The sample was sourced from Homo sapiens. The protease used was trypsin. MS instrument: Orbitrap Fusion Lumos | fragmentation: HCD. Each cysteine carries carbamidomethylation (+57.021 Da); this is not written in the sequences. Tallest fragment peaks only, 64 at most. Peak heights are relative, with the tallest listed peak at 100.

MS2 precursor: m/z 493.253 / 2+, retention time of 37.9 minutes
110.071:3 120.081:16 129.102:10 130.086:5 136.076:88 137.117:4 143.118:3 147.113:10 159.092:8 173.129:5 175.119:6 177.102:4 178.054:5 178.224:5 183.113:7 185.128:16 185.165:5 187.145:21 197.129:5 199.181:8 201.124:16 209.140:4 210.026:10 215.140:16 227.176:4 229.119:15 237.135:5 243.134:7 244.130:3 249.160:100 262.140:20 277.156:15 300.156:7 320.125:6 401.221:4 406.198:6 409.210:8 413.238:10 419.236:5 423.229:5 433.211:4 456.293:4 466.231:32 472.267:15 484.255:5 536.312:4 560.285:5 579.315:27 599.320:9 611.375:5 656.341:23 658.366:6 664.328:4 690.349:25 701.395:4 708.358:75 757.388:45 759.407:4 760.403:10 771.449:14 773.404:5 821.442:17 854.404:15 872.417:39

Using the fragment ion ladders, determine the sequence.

A neutral mass of 984.491 Da follows from the precursor at m/z 493.253 with charge 2+.

From a start of water plus a proton (19.018), the y ions read from the C-terminal end:
y1 185.128: +166.110 = R(+10.01)
y2 300.156: +115.028 = D
y3 413.238: +113.082 = L/I
y4 599.320: +186.082 = W
y5 656.341: +57.021 = G
y6 757.388: +101.047 = T
y7 872.417: +115.029 = D
End of the y ladder to MH+: 113.08 = L/I

The assignment is IDTGWLDR[+10.0083], and calculation gives its mass as 984.490 Da. The masses do not tell L from I, so that choice is not read from the ladders.

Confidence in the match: 0.99
Matched peaks: 185.128 -> y1, 300.156 -> y2, 413.238 -> y3, 599.320 -> y4, 656.341 -> y5, 757.388 -> y6, 872.417 -> y7, 229.119 -> b2, 854.404 -> y7-H2O, 201.124 -> a2, 159.092 -> imm W
Probable co-eluting peptide: YIEIGFDK [z=2] - 147.113 -> y1, 262.140 -> y2, 277.156 -> b2, 406.198 -> b3, 409.210 -> y3, 466.231 -> y4, 579.315 -> y5, 708.358 -> y6, 821.442 -> y7